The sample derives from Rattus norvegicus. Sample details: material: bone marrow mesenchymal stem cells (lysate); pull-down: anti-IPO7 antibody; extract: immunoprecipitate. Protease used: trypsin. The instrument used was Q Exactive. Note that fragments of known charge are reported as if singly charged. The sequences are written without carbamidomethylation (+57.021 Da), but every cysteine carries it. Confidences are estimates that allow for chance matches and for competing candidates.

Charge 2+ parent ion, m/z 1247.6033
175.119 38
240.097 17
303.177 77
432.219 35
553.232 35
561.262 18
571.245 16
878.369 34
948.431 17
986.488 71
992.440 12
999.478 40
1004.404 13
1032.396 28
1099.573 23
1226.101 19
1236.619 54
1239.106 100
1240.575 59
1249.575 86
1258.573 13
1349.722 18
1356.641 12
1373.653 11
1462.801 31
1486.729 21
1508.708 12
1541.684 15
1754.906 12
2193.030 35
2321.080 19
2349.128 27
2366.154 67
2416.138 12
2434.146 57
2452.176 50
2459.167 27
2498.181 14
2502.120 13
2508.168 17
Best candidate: EQQNAFYEILHLPNLTEEQR + a sodium ion in place of a proton (+21.982 Da) (site open), high
Source protein: Immunoglobulin G-binding protein A (spa, P38507) | Position in protein: 277-296 | Species: Staphylococcus aureus | Neutral mass: 2493.192 Da
Explained peaks: y1+ = 175.119, b2-H2O+ = 240.097, y2+ = 303.177, y3+ = 432.219, b5-H2O+ = 553.232, y4+ = 561.262, b5+ = 571.245, y8+ = 986.488, a8+ = 1004.404, b8+ = 1032.396, y9+ = 1099.573, y10+ = 1236.619, b10+ = 1258.573, y11+ = 1349.722, y12+ = 1462.801, b12+ = 1508.708